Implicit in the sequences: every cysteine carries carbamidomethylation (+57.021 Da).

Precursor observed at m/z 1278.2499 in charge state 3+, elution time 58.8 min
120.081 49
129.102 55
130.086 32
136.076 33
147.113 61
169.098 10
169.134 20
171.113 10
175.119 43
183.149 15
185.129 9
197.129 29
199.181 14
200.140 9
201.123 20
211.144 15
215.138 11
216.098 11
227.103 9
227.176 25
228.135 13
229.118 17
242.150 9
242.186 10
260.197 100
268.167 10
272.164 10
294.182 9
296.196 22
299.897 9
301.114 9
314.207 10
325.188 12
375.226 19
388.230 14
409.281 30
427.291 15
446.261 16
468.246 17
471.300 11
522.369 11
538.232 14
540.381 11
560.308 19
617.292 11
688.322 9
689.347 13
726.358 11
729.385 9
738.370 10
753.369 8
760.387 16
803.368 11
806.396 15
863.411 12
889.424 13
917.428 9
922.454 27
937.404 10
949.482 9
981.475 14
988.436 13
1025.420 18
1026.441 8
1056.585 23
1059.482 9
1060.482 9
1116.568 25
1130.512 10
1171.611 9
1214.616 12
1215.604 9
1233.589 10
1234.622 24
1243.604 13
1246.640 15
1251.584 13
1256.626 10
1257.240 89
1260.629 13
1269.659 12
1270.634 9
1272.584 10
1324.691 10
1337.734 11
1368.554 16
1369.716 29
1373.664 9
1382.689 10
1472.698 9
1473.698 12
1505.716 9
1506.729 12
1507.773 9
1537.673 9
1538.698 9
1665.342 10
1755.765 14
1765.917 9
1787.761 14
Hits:
* FREGYEQDEVDEFLDEVVEAM[Oxidation]RQLEAENADLK (probable)
PTMs: oxidation on M21 | Elemental formula: C164H250N42O62S | Monoisotopic mass: 3831.7421 Da | Error: -3.7 ppm | Intensity explained: 32% | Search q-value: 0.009 | Measured neutral mass: 3831.728 Da | Stretches of unproven order: F1-D8, E9-D11, E12-L24
Identified fragments:
| m/z | ion |
|---|---|
| 260.197 | y2 |
| 147.113 | y1 |
| 129.102 | y1-H2O |
| 120.081 | Imm-F |
| 136.076 | Imm-Y |
| 130.086 | y1-NH3 |
| 1369.716 | y12-CH4SO |
| 560.308 | y5 |
| 375.226 | y3 |
| 1025.420 | b8 |
| 760.387 | y7 |
| 1368.554 | b11 |
| 446.261 | y4 |
| 689.347 | y6 |
| 889.424 | y8 |
| 1269.659 | y11-NH3 |
| 1272.584 | p-NH3+++ |
| 242.186 | y2-H2O |
| 301.114 | internal NAD |
| 1472.698 | b24++ |

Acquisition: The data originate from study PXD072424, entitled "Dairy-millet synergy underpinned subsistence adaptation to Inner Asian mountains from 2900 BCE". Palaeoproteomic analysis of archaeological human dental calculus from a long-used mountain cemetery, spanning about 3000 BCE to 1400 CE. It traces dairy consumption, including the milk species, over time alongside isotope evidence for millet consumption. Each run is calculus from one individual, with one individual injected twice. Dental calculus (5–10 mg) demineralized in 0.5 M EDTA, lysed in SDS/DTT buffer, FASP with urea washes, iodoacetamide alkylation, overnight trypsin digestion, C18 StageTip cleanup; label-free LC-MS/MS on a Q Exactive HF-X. Sample details: organism: Homo sapiens; material: dental calculus; extract: EDTA demineralization, FASP tryptic digest. The sample was digested using trypsin.